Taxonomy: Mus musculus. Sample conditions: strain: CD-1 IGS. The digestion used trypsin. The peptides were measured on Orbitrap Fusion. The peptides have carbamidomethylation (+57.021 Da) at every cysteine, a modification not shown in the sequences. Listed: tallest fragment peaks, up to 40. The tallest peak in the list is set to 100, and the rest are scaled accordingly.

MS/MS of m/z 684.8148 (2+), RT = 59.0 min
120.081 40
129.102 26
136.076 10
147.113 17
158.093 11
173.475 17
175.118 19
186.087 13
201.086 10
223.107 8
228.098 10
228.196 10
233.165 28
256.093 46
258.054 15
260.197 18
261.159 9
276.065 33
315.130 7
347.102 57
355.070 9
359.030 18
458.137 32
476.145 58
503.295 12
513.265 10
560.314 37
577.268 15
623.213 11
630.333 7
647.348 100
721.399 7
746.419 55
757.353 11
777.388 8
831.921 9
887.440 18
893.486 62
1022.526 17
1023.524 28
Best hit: (+27.99)-SCAEFVSGSQLR
Estimated confidence: strong
Modifications: formylation on the N-terminus
Molecular formula: C56H89N17O21S
Calculated mass: 1367.6140 Da
Mass error: +0.8 ppm
Explained intensity: 61%
Cleavages seen: 8 of 11
From protein: ATP synthase peripheral stalk subunit d, mitochondrial (Atp5pd, Q9DCX2)
Residues: 100-111
Organism: Mus musculus
Observed mass: 1367.615 Da
Order taken from the database: S1-C2, S9-L11
Annotation: immonium F (120.081), y1-NH3 (158.093), y1 (175.118), int(AE) (201.086), b2-H2O (258.054), b2 (276.065), b3 (347.102), b4-H2O (458.137), b4 (476.145), y4 (503.295), y5 (560.314), b5 (623.213), y6 (647.348), y7 (746.419), y8 (893.486), y9 (1022.526)